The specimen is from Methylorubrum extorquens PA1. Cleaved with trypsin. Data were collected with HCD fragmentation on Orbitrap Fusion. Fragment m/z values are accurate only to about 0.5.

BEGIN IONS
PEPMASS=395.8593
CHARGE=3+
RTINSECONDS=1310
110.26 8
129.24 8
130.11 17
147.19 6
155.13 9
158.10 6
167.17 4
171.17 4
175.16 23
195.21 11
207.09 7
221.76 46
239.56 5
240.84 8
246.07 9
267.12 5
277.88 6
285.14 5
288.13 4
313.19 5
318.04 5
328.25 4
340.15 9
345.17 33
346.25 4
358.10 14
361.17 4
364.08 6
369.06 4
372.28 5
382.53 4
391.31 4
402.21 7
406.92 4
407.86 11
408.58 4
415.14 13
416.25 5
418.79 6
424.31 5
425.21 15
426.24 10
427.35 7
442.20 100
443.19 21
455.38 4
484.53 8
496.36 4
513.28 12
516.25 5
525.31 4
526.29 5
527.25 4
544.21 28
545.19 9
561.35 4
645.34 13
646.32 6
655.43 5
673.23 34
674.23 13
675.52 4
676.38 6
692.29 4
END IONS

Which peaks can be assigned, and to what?
y(1)+ +R at 175.16 | y(2)+ +I at 288.13 | y(3)+ +G at 345.17 | y(4)+ +P at 442.20 | y(4)++ at 221.76 | y(5)+ +A at 513.28 | b(2)+ +HG at 195.21 | b(3)+ +Y at 358.10 | b(4)+ +G at 415.14 | b(5)+ +E at 544.21 | b(6)+ +E at 673.23 | y(1)-NH3+ at 158.10 | y(4)-NH3+ at 425.21 | b(3)-H2O+ at 340.15 | y(4)+ iso1 at 443.19 | b(5)+ iso1 at 545.19 | b(6)+ iso1 at 674.23

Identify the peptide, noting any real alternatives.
{"HGYGEEAPGIR": 0.99}